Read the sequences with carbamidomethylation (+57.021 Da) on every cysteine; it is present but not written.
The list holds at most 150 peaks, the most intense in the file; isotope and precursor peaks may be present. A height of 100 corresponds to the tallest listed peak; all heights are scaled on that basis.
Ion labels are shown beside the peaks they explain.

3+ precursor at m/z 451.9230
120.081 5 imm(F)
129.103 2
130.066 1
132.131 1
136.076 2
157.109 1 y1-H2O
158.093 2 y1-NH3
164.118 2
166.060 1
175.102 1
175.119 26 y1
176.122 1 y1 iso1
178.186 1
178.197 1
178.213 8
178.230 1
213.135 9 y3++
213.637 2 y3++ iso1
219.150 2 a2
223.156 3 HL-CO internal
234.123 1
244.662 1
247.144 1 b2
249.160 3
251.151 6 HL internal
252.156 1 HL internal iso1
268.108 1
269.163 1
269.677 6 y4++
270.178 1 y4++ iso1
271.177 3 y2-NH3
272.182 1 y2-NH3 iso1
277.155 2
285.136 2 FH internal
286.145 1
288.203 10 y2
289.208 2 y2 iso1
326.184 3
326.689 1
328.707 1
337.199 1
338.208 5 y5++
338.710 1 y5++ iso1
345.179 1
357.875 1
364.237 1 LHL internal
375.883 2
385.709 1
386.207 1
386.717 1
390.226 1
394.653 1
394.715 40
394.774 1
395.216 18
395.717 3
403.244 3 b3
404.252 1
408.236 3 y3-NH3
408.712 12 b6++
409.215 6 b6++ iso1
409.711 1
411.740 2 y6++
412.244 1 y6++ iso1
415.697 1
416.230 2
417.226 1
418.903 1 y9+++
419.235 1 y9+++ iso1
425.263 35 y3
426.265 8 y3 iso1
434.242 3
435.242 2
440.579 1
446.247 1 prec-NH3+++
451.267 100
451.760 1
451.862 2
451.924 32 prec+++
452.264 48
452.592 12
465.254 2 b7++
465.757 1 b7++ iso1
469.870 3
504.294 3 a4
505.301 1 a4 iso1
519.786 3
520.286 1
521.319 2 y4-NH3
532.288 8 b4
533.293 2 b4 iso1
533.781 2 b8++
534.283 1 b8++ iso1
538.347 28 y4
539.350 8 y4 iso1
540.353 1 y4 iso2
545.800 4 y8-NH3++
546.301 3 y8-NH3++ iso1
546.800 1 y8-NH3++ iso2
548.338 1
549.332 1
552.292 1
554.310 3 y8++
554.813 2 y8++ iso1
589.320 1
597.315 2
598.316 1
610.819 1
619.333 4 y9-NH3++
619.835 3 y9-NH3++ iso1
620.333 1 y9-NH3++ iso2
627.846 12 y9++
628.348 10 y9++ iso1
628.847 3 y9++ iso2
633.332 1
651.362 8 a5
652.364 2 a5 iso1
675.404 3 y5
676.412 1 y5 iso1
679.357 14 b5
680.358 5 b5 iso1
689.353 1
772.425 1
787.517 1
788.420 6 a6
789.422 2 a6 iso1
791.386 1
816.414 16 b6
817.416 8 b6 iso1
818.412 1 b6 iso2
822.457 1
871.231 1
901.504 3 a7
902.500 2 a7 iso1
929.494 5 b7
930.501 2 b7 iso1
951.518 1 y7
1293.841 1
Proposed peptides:
1) VFREFHLHLR	0.99
Bonds covered: 9 of 9 | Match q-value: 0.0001

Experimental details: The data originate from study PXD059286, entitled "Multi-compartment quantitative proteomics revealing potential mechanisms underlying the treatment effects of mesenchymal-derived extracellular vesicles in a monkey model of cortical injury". The sample under study is from Macaca mulatta. The sample: material: depleted plasma; health: cortical injury of primary motor cortex; time: 14 days after injury (before second infusion). Peptides were produced with trypsin as the protease. MS2 spectra: HCD, acquired on Orbitrap Fusion Lumos.